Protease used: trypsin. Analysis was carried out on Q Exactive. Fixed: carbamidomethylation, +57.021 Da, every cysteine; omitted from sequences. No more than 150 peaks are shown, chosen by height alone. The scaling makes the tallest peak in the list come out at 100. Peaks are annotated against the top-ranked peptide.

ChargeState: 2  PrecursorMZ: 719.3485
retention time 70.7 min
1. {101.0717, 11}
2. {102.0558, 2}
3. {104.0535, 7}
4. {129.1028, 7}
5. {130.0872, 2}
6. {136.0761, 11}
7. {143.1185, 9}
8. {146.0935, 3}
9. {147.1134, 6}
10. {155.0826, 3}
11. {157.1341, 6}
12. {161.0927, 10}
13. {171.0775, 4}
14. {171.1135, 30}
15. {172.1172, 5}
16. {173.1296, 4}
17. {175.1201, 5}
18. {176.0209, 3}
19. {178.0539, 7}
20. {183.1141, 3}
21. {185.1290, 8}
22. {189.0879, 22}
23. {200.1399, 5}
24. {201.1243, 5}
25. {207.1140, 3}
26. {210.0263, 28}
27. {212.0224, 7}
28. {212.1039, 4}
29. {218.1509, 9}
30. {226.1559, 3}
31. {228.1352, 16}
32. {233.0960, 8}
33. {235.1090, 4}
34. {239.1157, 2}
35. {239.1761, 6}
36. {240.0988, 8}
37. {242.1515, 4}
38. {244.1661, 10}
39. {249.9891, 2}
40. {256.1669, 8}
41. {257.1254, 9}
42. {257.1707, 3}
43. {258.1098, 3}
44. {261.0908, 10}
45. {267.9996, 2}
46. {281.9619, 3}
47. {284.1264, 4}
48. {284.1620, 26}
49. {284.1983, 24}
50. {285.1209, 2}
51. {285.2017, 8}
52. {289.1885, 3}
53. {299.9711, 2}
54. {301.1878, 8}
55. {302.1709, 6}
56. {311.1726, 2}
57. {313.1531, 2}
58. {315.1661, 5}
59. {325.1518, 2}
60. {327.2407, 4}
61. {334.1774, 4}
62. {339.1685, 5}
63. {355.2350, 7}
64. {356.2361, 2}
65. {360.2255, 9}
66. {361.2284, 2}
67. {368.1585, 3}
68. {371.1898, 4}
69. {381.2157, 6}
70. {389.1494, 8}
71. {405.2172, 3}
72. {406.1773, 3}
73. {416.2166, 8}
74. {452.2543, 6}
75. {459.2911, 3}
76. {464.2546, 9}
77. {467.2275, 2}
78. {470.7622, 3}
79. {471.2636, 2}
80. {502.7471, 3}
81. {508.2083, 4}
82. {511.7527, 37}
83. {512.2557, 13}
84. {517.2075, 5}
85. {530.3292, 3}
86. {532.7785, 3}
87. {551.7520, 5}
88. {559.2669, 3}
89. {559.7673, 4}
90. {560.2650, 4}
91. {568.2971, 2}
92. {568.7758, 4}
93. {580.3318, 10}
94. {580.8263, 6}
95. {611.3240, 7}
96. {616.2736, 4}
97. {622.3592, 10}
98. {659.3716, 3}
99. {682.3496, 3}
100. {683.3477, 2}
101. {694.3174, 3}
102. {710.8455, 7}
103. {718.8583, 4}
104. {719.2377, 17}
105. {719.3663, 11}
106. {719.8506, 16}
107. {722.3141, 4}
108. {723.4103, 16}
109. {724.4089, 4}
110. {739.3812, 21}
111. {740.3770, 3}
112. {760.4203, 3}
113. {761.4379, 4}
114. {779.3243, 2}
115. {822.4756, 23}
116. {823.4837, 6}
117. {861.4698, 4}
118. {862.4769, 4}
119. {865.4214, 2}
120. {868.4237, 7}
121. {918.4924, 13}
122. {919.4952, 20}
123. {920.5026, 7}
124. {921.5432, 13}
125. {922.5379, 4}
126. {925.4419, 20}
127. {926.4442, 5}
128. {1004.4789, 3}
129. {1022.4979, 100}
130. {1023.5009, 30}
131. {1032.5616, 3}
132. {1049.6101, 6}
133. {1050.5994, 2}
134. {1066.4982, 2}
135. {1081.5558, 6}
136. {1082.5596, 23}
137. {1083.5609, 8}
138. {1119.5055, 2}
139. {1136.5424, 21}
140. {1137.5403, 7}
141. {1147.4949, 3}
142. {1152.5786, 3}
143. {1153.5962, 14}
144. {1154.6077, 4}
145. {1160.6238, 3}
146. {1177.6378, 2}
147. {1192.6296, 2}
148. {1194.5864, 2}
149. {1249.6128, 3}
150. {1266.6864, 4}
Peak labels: 102.0558 imm E; 129.1028 y1-H2O; 130.0872 y1-NH3; 136.0761 imm Y; 147.1134 y1; 161.0927 a2; 171.0775 b2-H2O; 189.0879 b2; 226.1559 y2-H2O; 240.0988 internal EGA-H2O; 244.1661 y2; 258.1098 internal EGA; 284.1264 internal PGE; 284.1620 b3-H2O; 301.1878 y3; 302.1709 b3; 315.1661 internal SIN; 416.2166 b4; 464.2546 y4; 502.7471 y10-H2O 2+; 511.7527 y10 2+; 512.2557 y10 2+ isotope; 559.7673 y11-H2O 2+; 560.2650 y11-NH3 2+; 568.7758 y11 2+; 611.3240 y5; 710.8455 precursor-NH3 2+; 739.3812 y7; 868.4237 y8; 925.4419 y9; 926.4442 y9 isotope; 1004.4789 y10-H2O; 1022.4979 y10; 1023.5009 y10 isotope; 1119.5055 b11-H2O; 1136.5424 y11; 1137.5403 y11 isotope; 1249.6128 y12
Sequences that fit:
1. TSINPGEGAFYGPK (prob. 0.90)
Chemical formula: C65H96N16O21
Monoisotopic mass: 1436.6936 Da
Matched intensity: 39%
Bonds covered: 11 of 13
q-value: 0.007